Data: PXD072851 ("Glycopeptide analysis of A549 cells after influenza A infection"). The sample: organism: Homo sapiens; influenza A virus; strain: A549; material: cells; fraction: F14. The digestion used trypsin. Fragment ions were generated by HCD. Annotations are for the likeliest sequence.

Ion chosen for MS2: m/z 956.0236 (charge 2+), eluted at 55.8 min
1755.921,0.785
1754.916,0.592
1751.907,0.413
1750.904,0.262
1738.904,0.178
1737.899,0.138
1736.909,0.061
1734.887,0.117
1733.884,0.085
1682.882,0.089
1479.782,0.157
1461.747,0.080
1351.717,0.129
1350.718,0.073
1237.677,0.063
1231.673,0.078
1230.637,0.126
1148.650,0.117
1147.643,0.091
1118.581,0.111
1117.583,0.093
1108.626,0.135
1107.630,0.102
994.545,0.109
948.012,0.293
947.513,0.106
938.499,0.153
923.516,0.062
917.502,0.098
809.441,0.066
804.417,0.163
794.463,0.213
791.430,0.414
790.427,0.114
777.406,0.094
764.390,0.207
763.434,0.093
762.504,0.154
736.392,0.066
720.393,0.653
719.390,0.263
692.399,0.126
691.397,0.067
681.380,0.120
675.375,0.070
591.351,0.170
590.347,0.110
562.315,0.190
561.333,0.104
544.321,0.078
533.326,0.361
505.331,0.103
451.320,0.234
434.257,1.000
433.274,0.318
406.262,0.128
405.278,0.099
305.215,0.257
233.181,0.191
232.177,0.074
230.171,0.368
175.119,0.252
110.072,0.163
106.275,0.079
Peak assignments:
  110.07 Imm-H
  175.12 y1
  305.22 tag ion
  405.28 a1
  433.27 b1
  544.32 y5
  561.33 b2
  675.38 b3
  681.38 y6
  794.46 y7
  804.42 b4
  917.50 b5
  947.51 parent-NH3++
  994.55 y9
  1107.63 y10
  1108.63 y10 13C
  1117.58 b7
  1118.58 b7 13C
  1350.72 y12
  1461.75 y13-NH3
Sequence: (tmtpro)-QQNELAELHANLAR
How sure: confident
Modified residues: a TMTpro tag on the N-terminus
Calculated monoisotopic mass: 1910.0295 Da
Precursor mass error: +1.7 ppm
Backbone bonds with an ion: 9 of 13
Organism: Homo sapiens